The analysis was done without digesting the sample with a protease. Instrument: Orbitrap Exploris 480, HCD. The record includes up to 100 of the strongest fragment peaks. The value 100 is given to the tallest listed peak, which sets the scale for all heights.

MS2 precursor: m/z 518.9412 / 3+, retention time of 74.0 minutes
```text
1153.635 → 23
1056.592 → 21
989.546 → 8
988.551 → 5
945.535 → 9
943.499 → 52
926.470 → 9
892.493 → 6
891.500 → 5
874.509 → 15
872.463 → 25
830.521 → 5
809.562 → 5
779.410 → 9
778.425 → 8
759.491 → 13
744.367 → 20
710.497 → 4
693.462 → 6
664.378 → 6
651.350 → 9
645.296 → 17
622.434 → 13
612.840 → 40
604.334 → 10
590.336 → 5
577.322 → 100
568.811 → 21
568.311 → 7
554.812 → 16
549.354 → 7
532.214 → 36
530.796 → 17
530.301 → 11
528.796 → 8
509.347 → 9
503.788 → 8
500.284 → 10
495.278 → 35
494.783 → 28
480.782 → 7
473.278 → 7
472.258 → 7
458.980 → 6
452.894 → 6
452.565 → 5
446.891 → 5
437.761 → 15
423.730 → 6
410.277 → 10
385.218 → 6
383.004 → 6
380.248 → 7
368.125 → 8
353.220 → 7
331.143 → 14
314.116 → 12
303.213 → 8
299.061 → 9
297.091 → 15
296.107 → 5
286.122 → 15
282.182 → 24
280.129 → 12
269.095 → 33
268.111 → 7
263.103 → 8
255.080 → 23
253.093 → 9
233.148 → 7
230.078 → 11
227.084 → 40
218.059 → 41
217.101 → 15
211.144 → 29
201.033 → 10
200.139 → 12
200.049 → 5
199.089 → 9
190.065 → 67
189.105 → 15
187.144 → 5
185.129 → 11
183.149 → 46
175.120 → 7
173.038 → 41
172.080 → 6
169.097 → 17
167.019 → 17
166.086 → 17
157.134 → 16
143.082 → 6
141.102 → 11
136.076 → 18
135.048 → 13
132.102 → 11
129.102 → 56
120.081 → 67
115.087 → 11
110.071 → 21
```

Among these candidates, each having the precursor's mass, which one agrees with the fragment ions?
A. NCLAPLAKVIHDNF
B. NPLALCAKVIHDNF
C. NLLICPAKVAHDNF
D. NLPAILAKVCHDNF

Candidate A.

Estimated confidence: 99%
Peak identities: H immonium = 110.071; F immonium = 120.081; AP-CO internal = 141.102; LA-CO internal = 157.134; y1 = 166.086; AP internal = 169.097; PL-CO internal = 183.149; LA internal = 185.129; CL-CO internal = 189.105; a2 = 190.065; b2-H2O = 200.049; AK internal = 200.139; b2-NH3 = 201.033; PL internal = 211.144; CL internal = 217.101; b2 = 218.059; DN internal = 230.078; HD internal = 253.093; y2-NH3 = 263.103; y2 = 280.129; LAP internal = 282.182; b3-NH3 = 314.116; b3 = 331.143; APLA internal = 353.220; PLAK internal = 410.277; y8^2 = 472.258; b10-NH3^2 = 503.788; PLAKV internal = 509.347; y9^2 = 528.796; y4 = 532.214; y10-H2O^2 = 568.311; y10-NH3^2 = 568.811; y10^2 = 577.322; y11^2 = 612.840; y5 = 645.296; y6 = 744.367; y7 = 872.463; y8-NH3 = 926.470; y8 = 943.499; y9 = 1056.592; y10 = 1153.635